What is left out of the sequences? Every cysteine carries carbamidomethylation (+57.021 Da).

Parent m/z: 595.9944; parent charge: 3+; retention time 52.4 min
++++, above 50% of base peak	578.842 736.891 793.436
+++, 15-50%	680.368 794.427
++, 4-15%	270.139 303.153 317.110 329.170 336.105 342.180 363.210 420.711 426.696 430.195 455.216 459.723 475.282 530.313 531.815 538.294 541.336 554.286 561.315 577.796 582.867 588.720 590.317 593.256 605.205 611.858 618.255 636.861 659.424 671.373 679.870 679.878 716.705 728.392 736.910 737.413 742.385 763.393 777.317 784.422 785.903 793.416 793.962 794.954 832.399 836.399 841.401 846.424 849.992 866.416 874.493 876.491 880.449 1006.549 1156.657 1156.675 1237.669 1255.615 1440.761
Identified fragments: 874.493 = y8, 530.313 = y10 2+ +KG, 1156.675 = y11 +P, 578.842 = y11 2+, 679.870 = y13 2+ +SD, 736.891 = y14 2+ +N, 793.436 = y15 2+ +L, 849.992 = y16 2+ +I, 577.796 = b11 2+, 728.392 = b14 2+ +LGM, 784.422 = y15-H2O 2+, 590.317 = p-NH3 3+, 317.110 = internal-NSD, 430.195 = internal-LNSD
First choice: SILNSDPKGELLGMIAK (confidence 0.99)
Mods: none | Elemental formula: C78H136N20O25S | Mass error: -5.2 ppm | Residues whose order the peaks leave open: S5-D6, K8-G9, E10-L11, L12-M14, I15-K17

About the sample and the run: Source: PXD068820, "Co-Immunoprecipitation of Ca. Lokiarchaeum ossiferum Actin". Sample from Candidatus Lokiarchaeum ossiferum. Experimental condition: material: formaldehyde-crosslinked cell lysate; treatment: IgG beads (control); extract: immunoprecipitation, on-bead digest. Proteins were proteolysed with trypsin. Instrument | timsTOF HT.